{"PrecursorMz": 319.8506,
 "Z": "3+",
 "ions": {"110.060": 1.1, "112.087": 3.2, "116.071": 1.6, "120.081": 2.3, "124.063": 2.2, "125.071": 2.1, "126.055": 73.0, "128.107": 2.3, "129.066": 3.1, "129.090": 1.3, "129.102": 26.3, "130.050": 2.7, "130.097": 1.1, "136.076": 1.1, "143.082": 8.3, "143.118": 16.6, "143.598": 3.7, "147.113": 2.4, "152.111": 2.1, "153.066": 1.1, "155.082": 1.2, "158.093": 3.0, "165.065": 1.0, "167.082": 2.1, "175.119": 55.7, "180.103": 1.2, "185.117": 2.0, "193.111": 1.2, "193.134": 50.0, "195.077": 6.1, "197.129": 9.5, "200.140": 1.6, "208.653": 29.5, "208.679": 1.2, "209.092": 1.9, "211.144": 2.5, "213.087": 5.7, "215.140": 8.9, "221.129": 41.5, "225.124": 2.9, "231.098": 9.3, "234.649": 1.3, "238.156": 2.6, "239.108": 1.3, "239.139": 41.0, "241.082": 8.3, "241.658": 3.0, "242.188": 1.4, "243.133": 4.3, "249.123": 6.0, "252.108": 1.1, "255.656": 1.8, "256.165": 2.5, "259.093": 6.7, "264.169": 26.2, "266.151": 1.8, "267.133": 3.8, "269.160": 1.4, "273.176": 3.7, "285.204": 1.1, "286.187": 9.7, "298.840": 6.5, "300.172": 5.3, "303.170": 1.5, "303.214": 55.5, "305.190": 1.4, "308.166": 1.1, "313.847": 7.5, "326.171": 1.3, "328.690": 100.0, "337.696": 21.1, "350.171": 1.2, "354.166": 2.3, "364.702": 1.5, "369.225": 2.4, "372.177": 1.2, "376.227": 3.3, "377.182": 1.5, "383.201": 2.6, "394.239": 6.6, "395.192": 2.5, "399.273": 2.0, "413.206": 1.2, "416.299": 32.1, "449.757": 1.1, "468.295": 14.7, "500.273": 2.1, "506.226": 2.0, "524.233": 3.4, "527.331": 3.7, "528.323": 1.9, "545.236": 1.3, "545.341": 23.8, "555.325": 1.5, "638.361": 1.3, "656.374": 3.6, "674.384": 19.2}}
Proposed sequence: (+42.01)-QLEEIKR
Assignment confidence: 0.80
Neutral mass: 956.530 Da
Marked peaks: 328.690: y5-H2O++ | 175.119: y1 | 303.214: y2 | 416.299: y3 | 208.653: y3++ | 264.169: y4-H2O++ | 545.341: y4 | 337.696: y5++ | 674.384: y5 | 286.187: y2-NH3 | 231.098: internal EE-CO | 215.140: internal LE-CO | 241.082: internal EE-H2O | 143.082: a1 | 313.847: prec-H2O+++ | 259.093: internal EE | 394.239: y6++ | 243.133: internal LE | 267.133: b2-NH3 | 527.331: y4-H2O | 273.176: y4++ | 143.598: y2-NH3++ | 656.374: y5-H2O | 524.233: b4-H2O | 112.087: imm R-NH3 | 158.093: y1-NH3 | 225.124: internal LE-H2O | 256.165: a2 | 395.192: b3-H2O | 354.166: internal LEE-H2O | 152.111: y2++ | 500.273: internal EEIK | 399.273: y3-NH3 | 266.151: b2-H2O | 200.140: y3-NH3++ | 242.188: internal IK | 372.177: internal LEE | 413.206: b3 | 285.204: y2-H2O

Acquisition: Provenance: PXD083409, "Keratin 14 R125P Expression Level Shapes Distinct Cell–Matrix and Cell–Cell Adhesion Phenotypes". Sample organism: Homo sapiens. Recorded for this sample: material: integrin adhesion complexes from keratinocytes; time: 72 h culture; extract: DTBP-crosslinked integrin adhesion complex isolation, in-gel trypsin digestion. Cleaved with trypsin. What were the spectra measured on? Q Exactive HF.